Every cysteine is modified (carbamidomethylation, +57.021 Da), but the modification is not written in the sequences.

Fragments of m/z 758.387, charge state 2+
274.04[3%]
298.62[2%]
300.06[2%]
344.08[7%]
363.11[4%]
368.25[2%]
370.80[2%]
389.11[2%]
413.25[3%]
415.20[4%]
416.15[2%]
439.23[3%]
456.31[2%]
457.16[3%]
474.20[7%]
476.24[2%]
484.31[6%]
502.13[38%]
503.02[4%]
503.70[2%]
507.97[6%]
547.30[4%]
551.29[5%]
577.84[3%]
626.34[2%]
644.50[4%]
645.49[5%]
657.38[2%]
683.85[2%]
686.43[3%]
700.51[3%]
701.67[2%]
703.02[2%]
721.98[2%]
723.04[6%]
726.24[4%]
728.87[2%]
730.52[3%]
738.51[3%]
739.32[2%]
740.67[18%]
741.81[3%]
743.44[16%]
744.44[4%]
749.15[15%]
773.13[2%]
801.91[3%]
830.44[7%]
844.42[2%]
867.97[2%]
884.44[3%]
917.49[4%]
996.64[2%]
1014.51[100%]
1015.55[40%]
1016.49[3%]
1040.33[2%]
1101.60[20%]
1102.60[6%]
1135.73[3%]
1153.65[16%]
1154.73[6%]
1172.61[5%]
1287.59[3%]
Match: DLDASPSSPVALTSR - 0.99
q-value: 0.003
From protein: 30S ribosomal protein 3, chloroplastic (KP509_29G082200, A0A8T2RB38)
Position in protein: 49-63
Cleavage: one end was not made by the enzyme
Residues whose order the peaks leave open: D1-L2, P9-V10, T13-R15
Explained peaks:
b3+	344.08
y3+	363.11
b4+	415.20
a5+	474.20
y4+	476.24
b5-H2O+	484.31
b5+	502.13
b5+ M+1	503.02
y5+	547.30
y11++	551.29
y13++	644.50
y7+	743.44
y7+ M+1	744.44
parent-H2O++	749.15
y8+	830.44
y9+	917.49
y10+	1014.51
y10+ M+1	1015.55
b11+	1040.33
y11+	1101.60
y11+ M+1	1102.60
b12+	1153.65
b12+ M+1	1154.73
y12+	1172.61
y13+	1287.59

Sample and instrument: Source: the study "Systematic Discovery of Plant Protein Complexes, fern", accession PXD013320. In terms of species, the sample is from Ceratopteris richardii. The sample: run type: fraction series; material: frond extract; extract: native extract, size exclusion chromatography. The digest was prepared with trypsin. MS used: Orbitrap Fusion. Expect fragment mass errors of up to 0.5 m/z.